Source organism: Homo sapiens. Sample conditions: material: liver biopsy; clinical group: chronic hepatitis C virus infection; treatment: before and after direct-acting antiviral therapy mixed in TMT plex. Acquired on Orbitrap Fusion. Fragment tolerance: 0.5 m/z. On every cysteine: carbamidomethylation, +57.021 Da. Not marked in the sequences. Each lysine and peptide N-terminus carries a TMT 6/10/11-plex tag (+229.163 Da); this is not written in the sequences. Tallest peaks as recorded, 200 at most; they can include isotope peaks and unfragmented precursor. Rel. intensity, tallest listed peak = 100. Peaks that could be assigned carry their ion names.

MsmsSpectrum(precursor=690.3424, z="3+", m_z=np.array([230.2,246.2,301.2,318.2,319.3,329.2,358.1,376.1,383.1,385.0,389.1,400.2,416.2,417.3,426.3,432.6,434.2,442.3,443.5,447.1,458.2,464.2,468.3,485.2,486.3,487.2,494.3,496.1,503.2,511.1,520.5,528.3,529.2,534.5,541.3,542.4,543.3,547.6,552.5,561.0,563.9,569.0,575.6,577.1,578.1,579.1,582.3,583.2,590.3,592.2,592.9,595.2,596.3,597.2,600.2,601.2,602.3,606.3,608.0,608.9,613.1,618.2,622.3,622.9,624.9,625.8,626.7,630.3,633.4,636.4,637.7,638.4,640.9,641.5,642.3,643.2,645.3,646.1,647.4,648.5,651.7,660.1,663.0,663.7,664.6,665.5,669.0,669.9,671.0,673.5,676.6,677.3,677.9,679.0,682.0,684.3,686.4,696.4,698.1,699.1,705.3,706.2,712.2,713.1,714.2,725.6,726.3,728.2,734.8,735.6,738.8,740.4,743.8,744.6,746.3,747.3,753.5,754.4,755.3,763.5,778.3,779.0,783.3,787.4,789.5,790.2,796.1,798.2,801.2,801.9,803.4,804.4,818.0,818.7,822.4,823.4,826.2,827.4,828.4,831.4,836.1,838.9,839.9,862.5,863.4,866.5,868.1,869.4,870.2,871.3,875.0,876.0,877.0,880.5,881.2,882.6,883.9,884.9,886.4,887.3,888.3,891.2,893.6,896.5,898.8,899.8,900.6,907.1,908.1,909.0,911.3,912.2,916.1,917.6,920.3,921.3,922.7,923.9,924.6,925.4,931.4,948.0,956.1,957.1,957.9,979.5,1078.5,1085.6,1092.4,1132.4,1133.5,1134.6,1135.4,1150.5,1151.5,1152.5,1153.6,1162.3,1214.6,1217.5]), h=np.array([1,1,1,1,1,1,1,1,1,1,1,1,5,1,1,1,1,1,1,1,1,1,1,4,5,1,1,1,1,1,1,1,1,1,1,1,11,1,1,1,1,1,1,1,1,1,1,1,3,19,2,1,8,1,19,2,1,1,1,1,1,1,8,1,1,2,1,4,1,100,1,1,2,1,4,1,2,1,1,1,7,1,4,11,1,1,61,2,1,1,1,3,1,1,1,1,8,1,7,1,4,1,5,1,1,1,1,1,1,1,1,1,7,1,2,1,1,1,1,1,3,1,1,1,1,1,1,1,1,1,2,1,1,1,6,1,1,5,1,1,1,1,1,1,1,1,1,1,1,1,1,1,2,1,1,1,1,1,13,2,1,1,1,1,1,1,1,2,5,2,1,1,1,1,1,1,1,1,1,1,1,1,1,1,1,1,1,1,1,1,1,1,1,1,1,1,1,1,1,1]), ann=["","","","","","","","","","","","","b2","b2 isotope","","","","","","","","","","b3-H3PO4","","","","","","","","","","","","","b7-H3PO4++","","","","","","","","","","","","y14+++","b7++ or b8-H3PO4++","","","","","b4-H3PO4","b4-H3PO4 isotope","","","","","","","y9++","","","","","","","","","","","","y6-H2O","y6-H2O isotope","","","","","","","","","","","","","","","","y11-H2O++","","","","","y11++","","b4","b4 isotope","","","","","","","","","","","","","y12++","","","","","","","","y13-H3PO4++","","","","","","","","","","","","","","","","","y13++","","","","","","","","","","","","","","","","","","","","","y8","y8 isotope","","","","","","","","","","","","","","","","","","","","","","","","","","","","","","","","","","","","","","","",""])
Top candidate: ADS[Phospho]DGAKPEPVAM[Oxidation]AR, 0.99
PTMs: phosphorylation on S3 and oxidation on M13
Formula: C78[13C]8H144N21[15N]2O31PS
Calculated mass: 2068.0066 Da
Precursor error: -0.6 ppm
Cleavages seen: 6 of 14
Organism: Homo sapiens